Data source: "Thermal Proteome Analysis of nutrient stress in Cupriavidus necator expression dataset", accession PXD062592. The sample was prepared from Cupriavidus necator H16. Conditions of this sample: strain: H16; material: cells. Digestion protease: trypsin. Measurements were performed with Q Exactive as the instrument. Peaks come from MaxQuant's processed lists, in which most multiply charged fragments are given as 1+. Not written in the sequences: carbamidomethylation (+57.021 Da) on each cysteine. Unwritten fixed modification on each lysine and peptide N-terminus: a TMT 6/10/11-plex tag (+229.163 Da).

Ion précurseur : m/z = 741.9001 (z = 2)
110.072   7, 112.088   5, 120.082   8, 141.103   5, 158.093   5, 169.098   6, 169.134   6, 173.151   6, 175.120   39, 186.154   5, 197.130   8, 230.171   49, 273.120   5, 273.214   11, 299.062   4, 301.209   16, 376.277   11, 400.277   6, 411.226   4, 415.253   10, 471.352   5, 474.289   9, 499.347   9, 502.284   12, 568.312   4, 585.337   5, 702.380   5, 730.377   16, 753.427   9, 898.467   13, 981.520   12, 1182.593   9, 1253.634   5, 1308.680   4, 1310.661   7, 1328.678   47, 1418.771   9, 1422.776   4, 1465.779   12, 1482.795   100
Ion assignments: 175.120 y1, 585.337 y5, 753.427 y7, 981.520 y9, 1182.593 y11, 301.209 b1, 415.253 b2, 502.284 b3, 730.377 b5, 898.467 b7, 1308.680 b11, 158.093 y1-NH3, 273.120 y2-NH3, 568.312 y5-NH3, 273.214 a1, 474.289 a3, 702.380 a5, 1482.795 precursor, 411.226 internal-PVVD, 112.088 Imm-R-NH3, 230.171 tag ion
Call: ANSPMPAPVVDR
Confidence: high, 99%
Modified residues: only the fixed ones
Intensity explained: 67%
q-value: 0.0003
Measured neutral mass: 1481.786 Da
Peptide ends: one end was not made by the enzyme